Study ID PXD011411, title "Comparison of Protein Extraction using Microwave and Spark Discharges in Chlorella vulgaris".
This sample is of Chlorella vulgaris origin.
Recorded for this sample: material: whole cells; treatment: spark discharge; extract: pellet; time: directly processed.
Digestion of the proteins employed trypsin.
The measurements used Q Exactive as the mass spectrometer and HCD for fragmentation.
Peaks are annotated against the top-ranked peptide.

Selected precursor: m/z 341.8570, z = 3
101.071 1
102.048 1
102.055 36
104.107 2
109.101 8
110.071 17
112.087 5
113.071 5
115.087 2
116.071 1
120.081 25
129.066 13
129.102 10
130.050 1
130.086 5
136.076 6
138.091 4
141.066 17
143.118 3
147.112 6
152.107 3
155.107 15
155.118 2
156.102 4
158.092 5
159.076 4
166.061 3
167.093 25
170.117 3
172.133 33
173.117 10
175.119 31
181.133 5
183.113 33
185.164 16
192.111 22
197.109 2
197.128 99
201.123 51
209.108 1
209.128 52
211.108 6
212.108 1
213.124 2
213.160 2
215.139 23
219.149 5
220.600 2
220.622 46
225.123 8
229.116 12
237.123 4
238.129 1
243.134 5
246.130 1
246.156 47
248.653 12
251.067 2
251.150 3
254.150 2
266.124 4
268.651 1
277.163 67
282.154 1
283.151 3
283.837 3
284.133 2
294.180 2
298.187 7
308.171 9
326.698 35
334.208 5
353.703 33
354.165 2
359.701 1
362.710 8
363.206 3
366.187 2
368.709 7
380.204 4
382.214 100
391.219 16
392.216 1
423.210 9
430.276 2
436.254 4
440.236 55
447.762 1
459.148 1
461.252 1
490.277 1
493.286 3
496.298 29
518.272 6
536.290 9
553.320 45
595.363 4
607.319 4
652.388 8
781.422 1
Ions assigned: a1 (102.055), imm(H) (110.071), imm(R-NH3) (112.087), y1-NH3 (158.092), y1 (175.119), int(VI-CO) (185.164), int(EV-CO) (201.123), int(EV-H2O) (211.108), y3-NH3^2 (212.108), int(VI) (213.160), a2 (215.139), y3^2 (220.622), b2-H2O (225.123), int(EV) (229.116), int(H(cam)A-CO) (238.129), b2 (243.134), y2 (246.156), int(H(cam)A) (266.124), y4-NH3^2 (268.651), y4^2 (277.163), int(IH(cam)) (308.171), y5^2 (326.698), b3-H2O (354.165), y6-H2O^2 (382.214), y6^2 (391.219), y3-NH3 (423.210), y3 (440.236), y7^2 (447.762), y4-NH3 (536.290), y4 (553.320), y5 (652.388)
Rank 1: EIEVIH(cam)AR
Match confidence: low
Could also be: ELEVIH(cam)AR [low]
Measured neutral mass: 1022.549 Da